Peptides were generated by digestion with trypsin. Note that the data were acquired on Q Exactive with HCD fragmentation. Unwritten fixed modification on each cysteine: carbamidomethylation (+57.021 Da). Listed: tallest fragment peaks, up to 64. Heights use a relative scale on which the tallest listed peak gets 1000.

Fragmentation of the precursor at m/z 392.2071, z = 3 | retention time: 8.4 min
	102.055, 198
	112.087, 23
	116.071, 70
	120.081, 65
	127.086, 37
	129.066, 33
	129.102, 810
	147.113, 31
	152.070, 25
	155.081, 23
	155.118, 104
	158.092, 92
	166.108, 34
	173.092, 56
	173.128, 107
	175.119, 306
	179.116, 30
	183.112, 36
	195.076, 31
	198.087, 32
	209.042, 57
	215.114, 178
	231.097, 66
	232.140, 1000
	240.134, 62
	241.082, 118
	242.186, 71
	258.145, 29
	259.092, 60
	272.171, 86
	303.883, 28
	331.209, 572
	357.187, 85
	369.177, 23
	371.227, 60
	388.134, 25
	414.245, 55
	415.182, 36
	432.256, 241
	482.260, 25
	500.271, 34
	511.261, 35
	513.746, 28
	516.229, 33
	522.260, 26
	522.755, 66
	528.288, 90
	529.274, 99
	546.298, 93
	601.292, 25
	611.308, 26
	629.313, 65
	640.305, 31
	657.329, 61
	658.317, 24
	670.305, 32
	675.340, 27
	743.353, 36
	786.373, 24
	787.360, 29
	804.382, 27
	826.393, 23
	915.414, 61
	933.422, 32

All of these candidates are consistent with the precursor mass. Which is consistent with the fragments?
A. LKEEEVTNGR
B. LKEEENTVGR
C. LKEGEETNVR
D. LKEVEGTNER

B = LKEEENTVGR. The b and y ions that match come to 10 for A, 14 for B, 5 for C and 5 for D.

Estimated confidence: 0.98
Fragment assignments:
* 175.119 = y1
* 232.140 = y2
* 331.209 = y3
* 166.108 = y3^2
* 432.256 = y4
* 546.298 = y5
* 675.340 = y6
* 804.382 = y7
* 933.422 = y8
* 242.186 = b2
* 371.227 = b3
* 500.271 = b4
* 629.313 = b5
* 743.353 = b6
* 158.092 = y1-NH3
* 215.114 = y2-NH3
* 414.245 = y4-H2O
* 528.288 = y5-H2O
* 529.274 = y5-NH3
* 657.329 = y6-H2O
* 658.317 = y6-NH3
* 786.373 = y7-H2O
* 787.360 = y7-NH3
* 915.414 = y8-H2O
* 522.260 = y9-H2O^2
* 522.755 = y9-NH3^2
* 482.260 = b4-H2O
* 611.308 = b5-H2O
* 826.393 = b7-H2O
* 231.097 = int. EE-CO
* 240.134 = int. KE-H2O
* 241.082 = int. EE-H2O
* 258.145 = int. KE
* 259.092 = int. EE
* 388.134 = int. EEE
* 516.229 = int. KEEE
* 102.055 = imm. E
* 112.087 = imm. R-NH3